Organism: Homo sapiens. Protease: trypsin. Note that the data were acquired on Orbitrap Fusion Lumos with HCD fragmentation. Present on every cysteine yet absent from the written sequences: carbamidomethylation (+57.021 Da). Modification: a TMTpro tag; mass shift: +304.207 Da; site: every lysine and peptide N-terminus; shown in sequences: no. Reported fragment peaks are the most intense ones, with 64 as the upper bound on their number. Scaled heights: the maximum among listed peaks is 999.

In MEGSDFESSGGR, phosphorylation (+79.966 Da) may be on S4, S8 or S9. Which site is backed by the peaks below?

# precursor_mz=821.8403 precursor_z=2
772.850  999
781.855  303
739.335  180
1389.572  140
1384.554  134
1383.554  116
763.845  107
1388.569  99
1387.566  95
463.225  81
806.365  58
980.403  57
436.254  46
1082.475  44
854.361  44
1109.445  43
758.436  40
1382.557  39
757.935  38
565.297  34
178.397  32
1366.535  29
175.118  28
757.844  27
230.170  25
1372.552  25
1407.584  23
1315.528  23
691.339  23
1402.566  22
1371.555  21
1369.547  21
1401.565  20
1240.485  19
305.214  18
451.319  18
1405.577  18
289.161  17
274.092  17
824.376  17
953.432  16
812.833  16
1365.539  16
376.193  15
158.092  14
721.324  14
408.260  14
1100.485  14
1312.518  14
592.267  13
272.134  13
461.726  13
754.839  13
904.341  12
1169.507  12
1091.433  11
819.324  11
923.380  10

S4 carries the modification: MEGS[+79.9663]DFESSGGR. For y5 at 463.225, y7 at 739.335 and y8 at 854.361, S4 gives a match and placement on S8 gives none. y5 at 463.225, y7 at 739.335 and y8 at 854.361 can be matched with the modification on S4, but not with it on S9.

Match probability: 99%
Ions assigned: 158.092 = y1-NH3 | 175.118 = y1 | 272.134 = y3-NH3 | 289.161 = y3 | 305.214 = cleaved tag | 376.193 = y4 | 408.260 = a1 | 436.254 = b1 | 463.225 = y5 | 565.297 = b2 | 592.267 = y6 | 691.339 = b4-H3PO4 | 721.324 = y7-H2O | 739.335 = y7 | 772.850 = prec-H3PO4^2 | 806.365 = b5-H3PO4 | 812.833 = prec-H2O^2 | 854.361 = y8 | 904.341 = b5 | 923.380 = y9-H3PO4 | 953.432 = b6-H3PO4 | 980.403 = y10-H3PO4 | 1082.475 = b7-H3PO4 | 1109.445 = y11-H3PO4 | 1169.507 = b8-H3PO4